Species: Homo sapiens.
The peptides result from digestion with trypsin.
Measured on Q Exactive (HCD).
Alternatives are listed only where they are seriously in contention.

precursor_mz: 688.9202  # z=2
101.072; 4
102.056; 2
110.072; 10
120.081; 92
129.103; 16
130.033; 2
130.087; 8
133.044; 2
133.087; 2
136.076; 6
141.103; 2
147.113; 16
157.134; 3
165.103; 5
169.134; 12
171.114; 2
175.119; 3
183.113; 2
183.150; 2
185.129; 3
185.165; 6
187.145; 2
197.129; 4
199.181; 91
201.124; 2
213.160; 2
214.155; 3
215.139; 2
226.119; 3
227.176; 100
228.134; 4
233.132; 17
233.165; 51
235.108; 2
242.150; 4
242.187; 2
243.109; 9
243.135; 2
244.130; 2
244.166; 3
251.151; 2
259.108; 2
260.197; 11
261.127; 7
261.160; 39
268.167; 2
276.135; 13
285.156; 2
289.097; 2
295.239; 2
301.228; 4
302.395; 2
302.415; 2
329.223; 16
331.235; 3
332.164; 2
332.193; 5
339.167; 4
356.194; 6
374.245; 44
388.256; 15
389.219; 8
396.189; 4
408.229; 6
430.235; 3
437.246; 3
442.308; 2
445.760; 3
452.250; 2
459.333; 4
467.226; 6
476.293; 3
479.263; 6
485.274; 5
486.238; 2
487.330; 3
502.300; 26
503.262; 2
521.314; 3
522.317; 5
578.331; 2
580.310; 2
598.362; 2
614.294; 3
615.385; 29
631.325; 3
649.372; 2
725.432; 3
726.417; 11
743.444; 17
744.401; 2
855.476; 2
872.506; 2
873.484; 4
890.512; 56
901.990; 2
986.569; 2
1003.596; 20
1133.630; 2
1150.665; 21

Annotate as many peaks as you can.
147.11 [y1 +K], 260.20 [y2 +L], 331.24 [y3 +A], 388.26 [y4 +G], 502.30 [y5 +N], 615.39 [y6 +L], 743.44 [y7 +Q], 890.51 [y8 +F], 445.76 [y8^2+], 1003.60 [y9 +L], 1150.67 [y10 +F], 227.18 [b2 +LL], 374.25 [b3 +F], 487.33 [b4 +L], 129.10 [y1-18], 130.09 [y1-17], 242.19 [y2-18], 485.27 [y5-17], 598.36 [y6-17], 726.42 [y7-17], 873.48 [y8-17], 437.25 [y8-17^2+], 986.57 [y9-17], 1133.63 [y10-17], 199.18 [a2], 459.33 [a4], 157.13 [int(AL-28)], 185.13 [int(AL)], 214.16 [int(QL-28)], 228.13 [int(LN)], 233.17 [int(LF-28)], 242.15 [int(QL)], 243.11 [int(NGA)], 261.16 [int(LF)], 276.14 [int(FQ)], 285.16 [int(LNG)], 356.19 [int(QLN)], 389.22 [int(LFQ)], 408.23 [int(FLF)], 503.26 [int(FQLN)], 521.31 [int(LFLF)], 101.07 [imm. Q], 120.08 [imm. F]

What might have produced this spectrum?
* LLFLFQLNGALK - 99%
Another precursor seems to contribute: M[Oxidation]LAEDELRDAVLLVFANK, 3+, precursor 688.37. Ions: 261.13 [b2], 332.16 [b3], 332.19 [y3], 479.26 [y4], 578.33 [y5]